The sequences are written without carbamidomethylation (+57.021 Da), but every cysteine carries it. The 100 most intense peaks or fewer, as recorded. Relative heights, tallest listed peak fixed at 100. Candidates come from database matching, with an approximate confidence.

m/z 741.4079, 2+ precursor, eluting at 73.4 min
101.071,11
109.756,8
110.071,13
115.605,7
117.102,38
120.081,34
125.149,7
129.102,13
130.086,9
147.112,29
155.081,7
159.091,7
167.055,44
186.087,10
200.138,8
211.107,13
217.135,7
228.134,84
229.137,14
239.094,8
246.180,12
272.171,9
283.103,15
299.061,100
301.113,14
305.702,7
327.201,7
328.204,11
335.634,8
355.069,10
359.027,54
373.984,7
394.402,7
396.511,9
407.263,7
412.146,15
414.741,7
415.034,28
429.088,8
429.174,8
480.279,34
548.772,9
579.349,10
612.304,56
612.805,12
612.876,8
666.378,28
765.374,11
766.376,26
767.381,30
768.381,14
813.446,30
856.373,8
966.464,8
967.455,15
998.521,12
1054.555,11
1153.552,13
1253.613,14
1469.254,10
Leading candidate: LKQNGQFSVSFVK
Conf.: confident
Not ruled out: none
Modifications: none; Molecular formula: C68H108N18O19; Precursor mass error: -1.7 ppm; Bond coverage: 7 of 12; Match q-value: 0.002; Protein's organism: Equus caballus; Precursor neutral mass: 1480.801 Da; Stretches of unproven order: L1-N4, G5-Q6, S10-F11
Interpreted peaks:
612.304,y11-NH3++
480.279,y4
120.081,F immonium
813.446,y7
147.112,y1
666.378,y6
129.102,y1-H2O
998.521,y9
246.180,y2
612.805,y11-NH3++ iso1
101.071,Q immonium
579.349,y5
130.086,y1-NH3

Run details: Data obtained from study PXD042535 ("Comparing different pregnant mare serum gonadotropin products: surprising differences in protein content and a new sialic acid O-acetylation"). The sample was obtained from Equus caballus. Experimental condition: material: pregnant mare serum gonadotropin product; product: company D. Enzymatic digestion was performed using trypsin. MS used: Q Exactive.